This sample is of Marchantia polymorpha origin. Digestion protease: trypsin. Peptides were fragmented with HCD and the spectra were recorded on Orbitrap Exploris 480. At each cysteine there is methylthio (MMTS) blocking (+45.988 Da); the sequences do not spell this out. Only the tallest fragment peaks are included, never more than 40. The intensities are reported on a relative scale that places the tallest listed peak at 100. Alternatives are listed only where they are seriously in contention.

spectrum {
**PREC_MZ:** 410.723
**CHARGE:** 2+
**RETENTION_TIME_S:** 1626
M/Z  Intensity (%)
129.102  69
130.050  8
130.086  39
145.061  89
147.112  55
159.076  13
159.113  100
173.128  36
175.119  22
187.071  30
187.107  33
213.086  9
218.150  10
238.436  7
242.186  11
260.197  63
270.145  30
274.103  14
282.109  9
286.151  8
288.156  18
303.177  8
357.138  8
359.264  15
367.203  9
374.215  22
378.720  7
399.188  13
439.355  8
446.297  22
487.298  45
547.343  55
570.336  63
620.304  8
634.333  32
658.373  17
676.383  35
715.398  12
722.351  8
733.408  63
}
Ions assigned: 147.112 y(1) +K, 260.197 y(2) +L, 359.264 y(3) +V, 446.297 y(4) +S, 547.343 y(5) +T, 676.383 y(6) +E, 733.408 y(7) +G, 367.203 y(7)(2+), 145.061 b(2) +SG, 274.103 b(3) +E, 129.102 y(1)-18, 130.086 y(1)-17, 242.186 y(2)-18, 658.373 y(6)-18, 715.398 y(7)-18, 357.138 b(4)-18, 159.076 int(GE-28), 159.113 int(SV-28), 187.071 int(GE), 187.107 int(SV), 270.145 int(TSV-18), 288.156 int(TSV)
Best hit: SGETSVLK
Conf.: 0.99
Close rivals: n/a
PTMs: none; Molecular formula: C34H61N9O14; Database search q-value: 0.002; Observed mass: 819.431 Da; Stretches of unproven order: none